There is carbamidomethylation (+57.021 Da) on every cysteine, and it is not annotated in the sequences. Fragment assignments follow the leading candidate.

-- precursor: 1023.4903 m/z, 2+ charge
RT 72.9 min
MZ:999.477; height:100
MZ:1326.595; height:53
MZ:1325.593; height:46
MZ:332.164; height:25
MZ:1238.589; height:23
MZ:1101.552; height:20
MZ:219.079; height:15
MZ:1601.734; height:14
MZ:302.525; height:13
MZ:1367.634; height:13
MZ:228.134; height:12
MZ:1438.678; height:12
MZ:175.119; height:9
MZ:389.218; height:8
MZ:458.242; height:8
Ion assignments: y1 +R 175.119, y11 1238.589, y12 +E 1367.634, y13 +A 1438.678, y14 +Y 1601.734, b2 +SM 219.079, b3 +I 332.164
Leading candidate: SMILYAEHSFNASTFTAR
Reliability: good, 90%
Modified residues: none
Molecular formula: C91H136N24O28S
Backbone bonds with an ion: 7 of 17
Neutral mass: 2044.966 Da

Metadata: Sample species: Microbacterium sp. Recorded for this sample: strain: HG3. The sample was digested using trypsin. Acquired on Q Exactive HF.